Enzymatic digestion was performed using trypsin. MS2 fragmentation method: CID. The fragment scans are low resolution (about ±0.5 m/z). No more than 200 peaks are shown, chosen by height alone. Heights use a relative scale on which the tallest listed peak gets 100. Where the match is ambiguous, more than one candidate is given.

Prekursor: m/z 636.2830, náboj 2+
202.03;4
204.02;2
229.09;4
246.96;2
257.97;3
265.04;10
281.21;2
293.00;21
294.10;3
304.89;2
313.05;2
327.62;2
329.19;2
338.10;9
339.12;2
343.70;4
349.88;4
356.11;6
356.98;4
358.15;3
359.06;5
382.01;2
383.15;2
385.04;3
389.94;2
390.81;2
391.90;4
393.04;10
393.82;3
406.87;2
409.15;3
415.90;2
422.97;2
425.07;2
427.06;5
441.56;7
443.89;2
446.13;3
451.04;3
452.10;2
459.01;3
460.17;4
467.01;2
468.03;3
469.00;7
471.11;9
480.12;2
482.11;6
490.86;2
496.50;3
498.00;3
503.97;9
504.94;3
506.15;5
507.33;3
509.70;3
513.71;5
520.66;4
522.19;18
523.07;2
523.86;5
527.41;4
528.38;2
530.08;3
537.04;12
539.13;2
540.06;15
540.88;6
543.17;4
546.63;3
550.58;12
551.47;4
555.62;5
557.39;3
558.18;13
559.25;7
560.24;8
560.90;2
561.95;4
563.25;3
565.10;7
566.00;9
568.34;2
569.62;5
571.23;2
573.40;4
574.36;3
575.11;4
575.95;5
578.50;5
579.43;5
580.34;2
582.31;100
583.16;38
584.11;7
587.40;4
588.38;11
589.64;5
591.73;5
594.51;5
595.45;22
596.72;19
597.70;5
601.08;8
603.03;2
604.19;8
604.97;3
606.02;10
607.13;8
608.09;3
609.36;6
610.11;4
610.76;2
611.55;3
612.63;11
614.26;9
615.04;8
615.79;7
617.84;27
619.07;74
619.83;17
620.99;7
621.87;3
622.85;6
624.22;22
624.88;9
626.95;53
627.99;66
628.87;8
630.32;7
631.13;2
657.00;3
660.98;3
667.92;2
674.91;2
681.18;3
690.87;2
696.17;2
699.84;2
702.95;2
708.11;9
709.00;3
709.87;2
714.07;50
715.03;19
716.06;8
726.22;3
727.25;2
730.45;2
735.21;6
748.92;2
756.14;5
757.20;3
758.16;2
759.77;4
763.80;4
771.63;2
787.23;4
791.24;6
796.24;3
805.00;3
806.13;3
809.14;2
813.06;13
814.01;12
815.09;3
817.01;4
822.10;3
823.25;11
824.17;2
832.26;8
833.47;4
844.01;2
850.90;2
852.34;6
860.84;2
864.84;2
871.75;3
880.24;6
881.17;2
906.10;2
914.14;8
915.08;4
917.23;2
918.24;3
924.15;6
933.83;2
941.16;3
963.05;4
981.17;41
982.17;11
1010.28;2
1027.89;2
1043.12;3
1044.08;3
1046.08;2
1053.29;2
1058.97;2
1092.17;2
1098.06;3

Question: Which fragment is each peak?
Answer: 338.10 is y2 | 467.01 is y3 | 714.07 is y5 | 813.06 is y6 | 522.19 is y8^2 | 459.01 is b4 | 558.18 is b5 | 540.06 is b5-H2O | 627.99 is precursor-NH3^2 | 540.88 is b5-H2O 13C | 715.03 is y5 13C

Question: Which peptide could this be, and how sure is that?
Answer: LDETVSC(+57.02)EYR 99%

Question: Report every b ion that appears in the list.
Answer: b4 and b5.

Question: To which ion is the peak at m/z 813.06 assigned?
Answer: The peak at m/z 813.06 is y6: the last 6 residues (VSCEYR), charge 1+.

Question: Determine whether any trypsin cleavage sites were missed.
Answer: No missed cleavages.